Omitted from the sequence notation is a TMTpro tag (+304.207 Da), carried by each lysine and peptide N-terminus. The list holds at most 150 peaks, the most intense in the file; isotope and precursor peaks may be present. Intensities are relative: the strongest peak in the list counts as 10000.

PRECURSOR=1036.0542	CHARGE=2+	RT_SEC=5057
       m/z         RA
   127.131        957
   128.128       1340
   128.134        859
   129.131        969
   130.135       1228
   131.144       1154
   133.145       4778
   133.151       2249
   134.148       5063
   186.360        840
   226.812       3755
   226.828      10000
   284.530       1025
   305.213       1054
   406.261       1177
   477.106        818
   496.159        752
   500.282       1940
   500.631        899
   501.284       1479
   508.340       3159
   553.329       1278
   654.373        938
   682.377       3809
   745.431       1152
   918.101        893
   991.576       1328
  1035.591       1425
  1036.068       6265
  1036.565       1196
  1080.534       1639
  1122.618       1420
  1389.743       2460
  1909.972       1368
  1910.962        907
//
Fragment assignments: 127.131 tag reporter, 128.128 tag reporter, 128.134 tag reporter, 129.131 tag reporter, 130.135 tag reporter, 131.144 tag reporter, 133.145 tag reporter, 133.151 tag reporter, 134.148 tag reporter, 305.213 tag ion, 406.261 b1, 508.340 y2, 553.329 b2, 654.373 a3, 682.377 b3, 991.576 b6, 1080.534 y6, 1122.618 b7, 1389.743 y9
Match: TFEPVIMYYDGK
Reliability: firm
Mods: only the fixed ones
Molecular formula: C85[13C]14H149N15[15N]4O26S
Calculated monoisotopic mass: 2070.0993 Da
Bonds covered: 6 of 11
Taxon: Bdellovibrio bacteriovorus
Stretches of unproven order: P4-I6, Y8-D10, G11-K12

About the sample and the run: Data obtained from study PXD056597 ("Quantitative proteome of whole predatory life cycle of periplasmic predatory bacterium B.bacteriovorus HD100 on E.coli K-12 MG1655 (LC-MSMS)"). Sample source (organism): Bdellovibrio bacteriovorus HD100. The sample: strain: HD100 and K-12 MG1655; material: cell pellet; genotype: wild type; medium: Ca/HEPES buffer. Peptides were generated by digestion with trypsin. Instrument of acquisition: Orbitrap Fusion Lumos.